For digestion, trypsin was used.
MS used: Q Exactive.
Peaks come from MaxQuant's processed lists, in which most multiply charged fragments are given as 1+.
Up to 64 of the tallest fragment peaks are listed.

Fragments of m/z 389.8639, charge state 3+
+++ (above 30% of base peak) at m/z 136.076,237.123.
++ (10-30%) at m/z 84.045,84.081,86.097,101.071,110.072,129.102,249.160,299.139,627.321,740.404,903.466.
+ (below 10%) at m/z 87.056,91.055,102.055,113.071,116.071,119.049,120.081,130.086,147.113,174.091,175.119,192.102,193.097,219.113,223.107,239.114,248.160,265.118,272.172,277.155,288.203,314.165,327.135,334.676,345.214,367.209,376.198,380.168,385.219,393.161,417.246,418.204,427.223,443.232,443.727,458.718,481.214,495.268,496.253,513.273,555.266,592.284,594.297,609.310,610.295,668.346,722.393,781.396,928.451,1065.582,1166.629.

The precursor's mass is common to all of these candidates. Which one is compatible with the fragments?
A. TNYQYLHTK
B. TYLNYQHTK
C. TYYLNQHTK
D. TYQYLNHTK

Option C.

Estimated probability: 0.99
Annotated peaks: 136.076: Y immonium, 237.123: a2, 249.160: YL-CO internal, 86.097: L/I immonium, 627.321: y5, 740.404: y6, 299.139: YY-CO internal, 129.102: y1-H2O, 903.466: y7, 84.045: Q-NH3 immonium, 84.081: K-NH3 immonium, 110.072: H immonium, 101.071: Q immonium, 147.113: y1, 265.118: b2, 385.219: y3, 610.295: y5-NH3, 248.160: y2, 277.155: YL internal, 130.086: y1-NH3, 367.209: y3-H2O, 87.056: N immonium, 380.168: NQH internal, 327.135: YY internal, 239.114: HT internal, 722.393: y6-H2O, 609.310: y5-H2O, 443.727: y7-NH3 2+, 481.214: NQHT internal, 513.273: y4, 495.268: y4-H2O, 443.232: y7-H2O 2+, 496.253: y4-NH3, 314.165: y5 2+, 116.071: y2-NH3 2+